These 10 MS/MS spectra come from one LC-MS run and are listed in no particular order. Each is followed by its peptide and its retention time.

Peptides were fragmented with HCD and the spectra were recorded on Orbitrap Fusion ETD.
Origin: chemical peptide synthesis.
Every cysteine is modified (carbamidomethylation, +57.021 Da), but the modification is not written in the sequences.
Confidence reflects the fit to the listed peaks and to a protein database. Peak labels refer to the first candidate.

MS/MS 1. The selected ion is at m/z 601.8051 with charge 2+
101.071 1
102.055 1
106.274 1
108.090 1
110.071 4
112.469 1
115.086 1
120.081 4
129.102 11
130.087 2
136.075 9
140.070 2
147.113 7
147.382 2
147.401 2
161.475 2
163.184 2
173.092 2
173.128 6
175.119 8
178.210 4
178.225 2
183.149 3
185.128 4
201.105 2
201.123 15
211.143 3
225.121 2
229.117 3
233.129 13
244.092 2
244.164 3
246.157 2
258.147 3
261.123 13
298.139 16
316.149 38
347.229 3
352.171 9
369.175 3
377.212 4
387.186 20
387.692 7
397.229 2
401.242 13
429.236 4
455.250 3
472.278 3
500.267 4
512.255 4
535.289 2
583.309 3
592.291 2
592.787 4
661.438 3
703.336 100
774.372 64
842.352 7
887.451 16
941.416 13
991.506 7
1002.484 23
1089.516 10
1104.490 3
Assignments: 175.119 -> y1+, 377.212 -> y3+, 703.336 -> y6+, 352.171 -> y6++, 774.372 -> y7+, 387.692 -> y7++, 887.451 -> y8+, 1002.484 -> y9+, 1089.516 -> y10+, 201.123 -> b2+, 316.149 -> b3+, 429.236 -> b4+, 500.267 -> b5+, 298.139 -> b3-H2O+, 173.128 -> a2+, 401.242 -> a4+, 472.278 -> a5+, 185.128 -> IA internal, 229.117 -> DI internal, 387.186 -> SDIA internal
ID: LSDIAPNDTTR - 99%
RT (min): 20.7

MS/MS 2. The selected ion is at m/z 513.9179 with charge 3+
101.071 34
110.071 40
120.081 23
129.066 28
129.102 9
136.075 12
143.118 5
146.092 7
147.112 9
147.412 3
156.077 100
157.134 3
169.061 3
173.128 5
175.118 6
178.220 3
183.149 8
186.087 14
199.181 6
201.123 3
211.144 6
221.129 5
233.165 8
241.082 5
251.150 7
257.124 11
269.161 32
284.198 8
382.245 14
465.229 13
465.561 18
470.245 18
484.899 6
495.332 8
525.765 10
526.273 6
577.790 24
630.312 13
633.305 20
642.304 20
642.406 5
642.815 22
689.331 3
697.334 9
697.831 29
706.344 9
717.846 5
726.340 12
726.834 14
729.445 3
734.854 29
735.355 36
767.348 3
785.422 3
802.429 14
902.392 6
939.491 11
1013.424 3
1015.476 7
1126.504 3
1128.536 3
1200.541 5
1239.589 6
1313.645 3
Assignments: 156.077 -> y1+, 269.161 -> y2+, 382.245 -> y3+, 495.332 -> y4+, 802.429 -> y6+, 939.491 -> y7+, 470.245 -> y7++, 577.790 -> y9++, 706.344 -> y11++, 734.854 -> y12++, 129.066 -> b2+, 257.124 -> b3+, 251.150 -> y2-H2O+, 525.765 -> y8-NH3++, 633.305 -> y10-H2O++, 697.334 -> y11-H2O++, 697.831 -> y11-NH3++, 726.340 -> y12-NH3++, 101.071 -> a2+, 186.087 -> GQ internal, 110.071 -> immonium H, 120.081 -> immonium F, 526.273 -> y8-NH3++ isotope, 726.834 -> y12-NH3++ isotope, 735.355 -> y12++ isotope
ID: AGQESQHCFLLLH - 99%
RT (min): 34.8

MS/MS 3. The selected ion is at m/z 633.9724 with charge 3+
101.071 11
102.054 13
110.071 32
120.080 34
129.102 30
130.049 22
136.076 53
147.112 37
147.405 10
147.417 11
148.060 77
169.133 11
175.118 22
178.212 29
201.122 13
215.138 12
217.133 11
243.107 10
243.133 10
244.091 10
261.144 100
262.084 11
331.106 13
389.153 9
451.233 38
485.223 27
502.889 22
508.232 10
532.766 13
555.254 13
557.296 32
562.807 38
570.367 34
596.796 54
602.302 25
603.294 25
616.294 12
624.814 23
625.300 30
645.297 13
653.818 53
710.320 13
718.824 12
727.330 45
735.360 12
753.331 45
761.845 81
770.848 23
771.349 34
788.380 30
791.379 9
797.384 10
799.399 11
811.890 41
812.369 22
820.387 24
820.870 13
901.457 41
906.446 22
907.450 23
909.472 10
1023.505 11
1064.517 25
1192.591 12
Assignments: 148.060 -> y1+, 261.144 -> y2+, 603.294 -> b5+, 788.380 -> b7+, 901.457 -> b8+, 451.233 -> b8++, 1064.517 -> b9+, 532.766 -> b9++, 1192.591 -> b10+, 596.796 -> b10++, 653.818 -> b11++, 727.330 -> b12++, 770.848 -> b13++, 820.387 -> b14++, 130.049 -> y1-H2O+, 243.133 -> y2-H2O+, 771.349 -> b7-NH3+, 645.297 -> b11-NH3++, 718.824 -> b12-NH3++, 761.845 -> b13-H2O++, 243.107 -> QN internal, 262.084 -> NM(+15.99) internal, 101.071 -> immonium Q, 102.054 -> immonium E, 110.071 -> immonium H, 136.076 -> immonium Y
ID: TNHHLANLYQNM(+15.99)SVLE - 99%
RT (min): 29.7

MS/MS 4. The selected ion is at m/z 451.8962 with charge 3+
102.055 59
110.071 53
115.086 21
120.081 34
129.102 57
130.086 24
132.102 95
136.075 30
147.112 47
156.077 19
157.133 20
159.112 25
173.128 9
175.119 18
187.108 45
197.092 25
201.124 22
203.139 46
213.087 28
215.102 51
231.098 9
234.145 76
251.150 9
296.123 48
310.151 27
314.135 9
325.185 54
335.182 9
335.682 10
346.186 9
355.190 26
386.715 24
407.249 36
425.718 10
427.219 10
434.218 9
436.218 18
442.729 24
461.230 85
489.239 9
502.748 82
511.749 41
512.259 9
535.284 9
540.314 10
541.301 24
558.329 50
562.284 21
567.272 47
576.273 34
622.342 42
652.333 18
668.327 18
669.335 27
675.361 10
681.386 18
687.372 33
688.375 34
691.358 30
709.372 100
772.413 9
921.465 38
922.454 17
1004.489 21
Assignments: 132.102 -> y1+, 203.139 -> y2+, 407.249 -> b3+, 622.342 -> b5+, 709.372 -> b6+, 355.190 -> b6++, 461.230 -> b8++, 511.749 -> b9++, 576.273 -> b10++, 691.358 -> b6-H2O+, 346.186 -> b6-H2O++, 1004.489 -> b9-H2O+, 502.748 -> b9-H2O++, 567.272 -> b10-H2O++, 681.386 -> a6+, 296.123 -> PDT-H2O internal, 314.135 -> PDT internal, 102.055 -> immonium E, 110.071 -> immonium H, 512.259 -> b9++ isotope
ID: RHLSQSPDTEAL - 99%
RT (min): 20.1

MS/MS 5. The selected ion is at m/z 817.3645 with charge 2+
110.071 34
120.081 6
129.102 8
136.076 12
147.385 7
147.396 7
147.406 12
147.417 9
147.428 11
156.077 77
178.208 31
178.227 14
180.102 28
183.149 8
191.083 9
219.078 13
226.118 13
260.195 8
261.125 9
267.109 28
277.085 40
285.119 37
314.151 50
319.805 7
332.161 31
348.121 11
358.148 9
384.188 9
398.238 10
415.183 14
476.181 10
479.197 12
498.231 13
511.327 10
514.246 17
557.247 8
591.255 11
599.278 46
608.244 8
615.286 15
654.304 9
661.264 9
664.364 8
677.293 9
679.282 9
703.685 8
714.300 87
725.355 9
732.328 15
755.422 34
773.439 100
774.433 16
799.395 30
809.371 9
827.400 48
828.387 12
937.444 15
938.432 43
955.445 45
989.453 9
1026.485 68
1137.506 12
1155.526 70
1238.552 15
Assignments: 156.077 -> y1+, 285.119 -> y2+, 384.188 -> y3+, 498.231 -> y4+, 599.278 -> y5+, 714.300 -> y6+, 827.400 -> y7+, 955.445 -> y8+, 1026.485 -> y9+, 1155.526 -> y10+, 219.078 -> b2+, 332.161 -> b3+, 479.197 -> b4+, 608.244 -> b5+, 679.282 -> b6+, 267.109 -> y2-H2O+, 809.371 -> y7-H2O+, 937.444 -> y8-H2O+, 938.432 -> y8-NH3+, 1137.506 -> y10-H2O+, 1238.552 -> y11-CH4SO+, 314.151 -> b3-H2O+, 615.286 -> b6-CH4SO+, 661.264 -> b6-H2O+, 191.083 -> a2+, 261.125 -> LM(+15.99) internal, 277.085 -> M(+15.99)E internal, 348.121 -> M(+15.99)EA internal, 476.181 -> M(+15.99)EAQ internal, 110.071 -> immonium H
ID: MSLM(+15.99)EAQIDTNVEH - 99%
RT (min): 31.7

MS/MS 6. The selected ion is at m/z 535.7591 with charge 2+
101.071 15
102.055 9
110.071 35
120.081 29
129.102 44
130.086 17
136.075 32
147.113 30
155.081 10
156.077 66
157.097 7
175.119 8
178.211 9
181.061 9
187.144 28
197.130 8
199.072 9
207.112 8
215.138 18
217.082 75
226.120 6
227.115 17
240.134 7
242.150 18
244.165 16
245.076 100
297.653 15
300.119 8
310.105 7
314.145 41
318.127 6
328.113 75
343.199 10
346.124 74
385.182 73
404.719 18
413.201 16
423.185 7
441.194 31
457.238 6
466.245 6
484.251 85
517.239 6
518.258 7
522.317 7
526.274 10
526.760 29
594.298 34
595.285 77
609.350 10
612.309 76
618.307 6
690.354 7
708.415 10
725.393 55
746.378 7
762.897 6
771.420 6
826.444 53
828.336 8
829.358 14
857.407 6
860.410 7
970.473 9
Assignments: 156.077 -> y1+, 227.115 -> y2+, 314.145 -> y3+, 385.182 -> y4+, 484.251 -> y5+, 612.309 -> y6+, 725.393 -> y7+, 826.444 -> y8+, 245.076 -> b2+, 346.124 -> b3+, 466.245 -> y5-H2O+, 594.298 -> y6-H2O+, 595.285 -> y6-NH3+, 297.653 -> y6-H2O++, 404.719 -> y8-H2O++, 328.113 -> b3-H2O+, 441.194 -> b4-H2O+, 217.082 -> a2+, 318.127 -> a3+, 187.144 -> TL-CO internal, 197.130 -> TL-H2O internal, 215.138 -> TL internal, 242.150 -> LQ internal, 343.199 -> TLQ internal, 101.071 -> immonium Q, 102.055 -> immonium E, 110.071 -> immonium H
ID: DETLQVASAH - 99%
RT (min): 22.2

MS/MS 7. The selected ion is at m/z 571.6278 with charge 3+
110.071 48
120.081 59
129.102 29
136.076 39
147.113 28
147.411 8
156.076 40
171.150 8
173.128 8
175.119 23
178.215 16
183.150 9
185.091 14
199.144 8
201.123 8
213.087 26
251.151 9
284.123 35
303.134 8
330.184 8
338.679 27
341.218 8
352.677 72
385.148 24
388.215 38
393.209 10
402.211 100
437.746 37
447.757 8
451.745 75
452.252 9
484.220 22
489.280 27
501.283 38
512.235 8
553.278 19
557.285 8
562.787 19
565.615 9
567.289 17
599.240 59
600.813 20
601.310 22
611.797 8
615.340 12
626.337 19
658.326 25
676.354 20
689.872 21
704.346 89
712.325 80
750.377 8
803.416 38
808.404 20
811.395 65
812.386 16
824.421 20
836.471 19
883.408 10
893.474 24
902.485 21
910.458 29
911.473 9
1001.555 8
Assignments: 156.076 -> y1+, 385.148 -> y3+, 484.220 -> y4+, 599.240 -> y5+, 712.325 -> y6+, 811.395 -> y7+, 910.458 -> y8+, 567.289 -> b6+, 704.346 -> b7+, 352.677 -> b7++, 803.416 -> b8+, 402.211 -> b8++, 902.485 -> b9+, 451.745 -> b9++, 1001.555 -> b10+, 501.283 -> b10++, 615.340 -> b12++, 689.872 -> y12-H2O++, 393.209 -> b8-H2O++, 676.354 -> a7+, 171.150 -> VV-CO internal, 199.144 -> VV internal, 251.151 -> HI internal, 388.215 -> HIH internal, 110.071 -> immonium H, 452.252 -> b9++ isotope, 812.386 -> y7+ isotope, 911.473 -> y8+ isotope
ID: SGTAHIHVVVLDVNDH - 99%
RT (min): 30.9

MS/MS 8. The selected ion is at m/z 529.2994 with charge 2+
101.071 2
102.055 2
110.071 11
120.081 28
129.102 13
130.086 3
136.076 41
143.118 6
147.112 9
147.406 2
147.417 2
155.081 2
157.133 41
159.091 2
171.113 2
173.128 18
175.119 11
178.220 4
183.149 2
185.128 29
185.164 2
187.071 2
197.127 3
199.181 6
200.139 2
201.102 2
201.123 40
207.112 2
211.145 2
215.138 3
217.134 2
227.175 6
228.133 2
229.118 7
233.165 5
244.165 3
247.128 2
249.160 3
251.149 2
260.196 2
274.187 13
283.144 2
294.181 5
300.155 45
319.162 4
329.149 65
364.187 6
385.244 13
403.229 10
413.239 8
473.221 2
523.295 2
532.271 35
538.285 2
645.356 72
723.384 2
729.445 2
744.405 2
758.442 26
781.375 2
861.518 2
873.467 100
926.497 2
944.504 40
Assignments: 175.119 -> y1+, 274.187 -> y2+, 403.229 -> y3+, 532.271 -> y4+, 645.356 -> y5+, 758.442 -> y6+, 873.467 -> y7+, 944.504 -> y8+, 185.128 -> b2+, 300.155 -> b3+, 413.239 -> b4+, 926.497 -> y8-H2O+, 157.133 -> a2+, 385.244 -> a4+, 187.071 -> AD internal, 199.181 -> IL-CO internal, 201.123 -> DI-CO internal, 227.175 -> IL internal, 229.118 -> DI internal, 102.055 -> immonium E
ID: LADILEEVR - 99%
RT (min): 39.7

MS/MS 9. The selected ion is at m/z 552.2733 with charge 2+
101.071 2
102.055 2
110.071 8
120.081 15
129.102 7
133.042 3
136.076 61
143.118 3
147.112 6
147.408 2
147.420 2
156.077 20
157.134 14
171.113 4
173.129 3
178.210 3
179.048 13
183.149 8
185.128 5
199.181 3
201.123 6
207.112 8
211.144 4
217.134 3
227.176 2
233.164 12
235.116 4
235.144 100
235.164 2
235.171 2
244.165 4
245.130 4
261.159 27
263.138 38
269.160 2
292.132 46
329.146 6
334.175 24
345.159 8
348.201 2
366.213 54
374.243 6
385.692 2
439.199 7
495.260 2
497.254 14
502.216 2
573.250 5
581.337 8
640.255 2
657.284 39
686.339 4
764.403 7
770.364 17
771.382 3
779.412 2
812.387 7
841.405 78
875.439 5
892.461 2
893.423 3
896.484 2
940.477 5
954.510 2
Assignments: 156.077 -> y1+, 269.160 -> y2+, 366.213 -> y3+, 497.254 -> y4+, 657.284 -> y5+, 329.146 -> y5++, 770.364 -> y6+, 385.692 -> y6++, 841.405 -> y7+, 940.477 -> y8+, 263.138 -> b2+, 334.175 -> b3+, 348.201 -> y3-H2O+, 245.130 -> b2-H2O+, 235.144 -> a2+, 143.118 -> VA-CO internal, 157.134 -> AI-CO internal, 171.113 -> VA internal, 183.149 -> PL-CO internal, 185.128 -> AI internal, 211.144 -> PL internal, 345.159 -> AIC internal, 502.216 -> ICMP internal, 110.071 -> immonium H, 133.042 -> immonium C(cam), 136.076 -> immonium Y
ID: YVAICMPLH - 99%
RT (min): 39.2

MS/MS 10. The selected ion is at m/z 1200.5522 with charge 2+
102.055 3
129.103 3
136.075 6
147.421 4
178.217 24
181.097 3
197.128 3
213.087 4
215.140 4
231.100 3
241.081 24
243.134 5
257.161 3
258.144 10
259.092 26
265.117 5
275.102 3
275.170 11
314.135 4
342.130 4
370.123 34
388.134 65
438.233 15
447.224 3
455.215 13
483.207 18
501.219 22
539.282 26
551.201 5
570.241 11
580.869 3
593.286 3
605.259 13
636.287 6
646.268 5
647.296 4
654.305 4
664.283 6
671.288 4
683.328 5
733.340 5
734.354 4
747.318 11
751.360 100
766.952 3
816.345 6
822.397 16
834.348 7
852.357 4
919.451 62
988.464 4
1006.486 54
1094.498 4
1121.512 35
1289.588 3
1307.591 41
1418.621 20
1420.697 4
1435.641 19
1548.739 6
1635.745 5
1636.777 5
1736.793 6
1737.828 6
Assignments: 275.170 -> y2+, 438.233 -> y3+, 539.282 -> y4+, 654.305 -> y5+, 751.360 -> y6+, 822.397 -> y7+, 919.451 -> y8+, 1006.486 -> y9+, 1121.512 -> y10+, 1307.591 -> y11+, 1435.641 -> y12+, 1548.739 -> y13+, 1635.745 -> y14+, 1736.793 -> y15+, 259.092 -> b2+, 388.134 -> b3+, 501.219 -> b4+, 664.283 -> b5+, 852.357 -> b7+, 129.103 -> y1-H2O+, 257.161 -> y2-H2O+, 258.144 -> y2-NH3+, 636.287 -> y5-H2O+, 733.340 -> y6-H2O+, 988.464 -> y9-H2O+, 1289.588 -> y11-H2O+, 1418.621 -> y12-NH3+, 241.081 -> b2-H2O+, 370.123 -> b3-H2O+, 483.207 -> b4-H2O+, 646.268 -> b5-H2O+, 747.318 -> b6-H2O+, 834.348 -> b7-H2O+, 102.055 -> a1+, 231.100 -> a2+, 213.087 -> PD internal, 215.140 -> EI-CO internal, 243.134 -> EI internal, 265.117 -> YT internal, 314.135 -> PDT internal, 605.259 -> PDTYQ internal, 136.075 -> immonium Y, 734.354 -> y6-H2O+ isotope
ID: EEEIYTSLQWDSPAPDTYQK - 99%
RT (min): 40.4